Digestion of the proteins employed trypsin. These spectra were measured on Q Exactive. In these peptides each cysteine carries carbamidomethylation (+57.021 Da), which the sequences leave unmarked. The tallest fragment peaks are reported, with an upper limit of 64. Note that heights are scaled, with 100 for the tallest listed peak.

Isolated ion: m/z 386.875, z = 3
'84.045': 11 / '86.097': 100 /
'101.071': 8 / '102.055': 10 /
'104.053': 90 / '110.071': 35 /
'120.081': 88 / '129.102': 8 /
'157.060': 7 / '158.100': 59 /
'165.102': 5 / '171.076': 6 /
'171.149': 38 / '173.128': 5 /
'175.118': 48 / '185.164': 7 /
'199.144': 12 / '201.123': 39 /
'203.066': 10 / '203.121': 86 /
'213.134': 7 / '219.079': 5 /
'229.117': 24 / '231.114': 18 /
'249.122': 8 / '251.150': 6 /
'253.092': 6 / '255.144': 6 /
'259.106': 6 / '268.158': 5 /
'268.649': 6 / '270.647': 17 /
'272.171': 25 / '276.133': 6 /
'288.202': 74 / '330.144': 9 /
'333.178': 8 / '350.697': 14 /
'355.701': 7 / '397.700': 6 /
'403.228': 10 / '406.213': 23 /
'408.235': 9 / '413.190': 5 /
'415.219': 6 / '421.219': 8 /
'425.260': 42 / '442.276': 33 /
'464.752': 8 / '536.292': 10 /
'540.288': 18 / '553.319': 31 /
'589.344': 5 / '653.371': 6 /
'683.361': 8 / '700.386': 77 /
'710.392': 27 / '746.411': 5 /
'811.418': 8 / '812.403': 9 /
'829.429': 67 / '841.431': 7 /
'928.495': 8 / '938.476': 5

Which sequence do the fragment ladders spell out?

Since the precursor at m/z 386.875 has charge 3+, its neutral mass is 1157.603 Da.

We read the y series from the C-terminus, starting from water plus a proton (19.018):
y1 175.118: +156.100 = R
y2 288.202: +113.084 = L/I
y3 425.260: +137.058 = H
y4 553.319: +128.059 = Q
y5 700.386: +147.067 = F
y6 829.429: +129.043 = E
y7 928.495: +99.066 = V
The last y ion falls 230.12 short of MH+, which corresponds to a gap that could be M + V

Reading, N- to C-terminus: <230.12>VEFQHLR (unresolved stretches are given as masses). L is written for L/I.

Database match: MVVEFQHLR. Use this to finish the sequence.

230.12: MV, 230.109 by calculation
Peptide mass: 1157.602 Da (calculated).

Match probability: 99%
Marked peaks:
m/z 175.118: y1 +R
m/z 288.202: y2 +L
m/z 425.260: y3 +H
m/z 213.134: y3 2+
m/z 553.319: y4 +Q
m/z 700.386: y5 +F
m/z 350.697: y5 2+
m/z 829.429: y6 +E
m/z 415.219: y6 2+
m/z 928.495: y7 +V
m/z 464.752: y7 2+
m/z 231.114: b2 +MV
m/z 408.235: y3-NH3
m/z 536.292: y4-NH3
m/z 268.649: y4-NH3 2+
m/z 683.361: y5-NH3
m/z 811.418: y6-H2O
m/z 812.403: y6-NH3
m/z 406.213: y6-H2O 2+
m/z 203.121: a2
m/z 171.149: internal-VV-CO
m/z 199.144: internal-VV
m/z 201.123: internal-VE-CO
m/z 229.117: internal-VE
m/z 251.150: internal-HL
m/z 276.133: internal-FQ
m/z 413.190: internal-FQH
m/z 84.045: immonium E-H2O
m/z 86.097: immonium L/I
m/z 101.071: immonium Q
m/z 102.055: immonium E
m/z 104.053: immonium M
m/z 110.071: immonium H
m/z 120.081: immonium F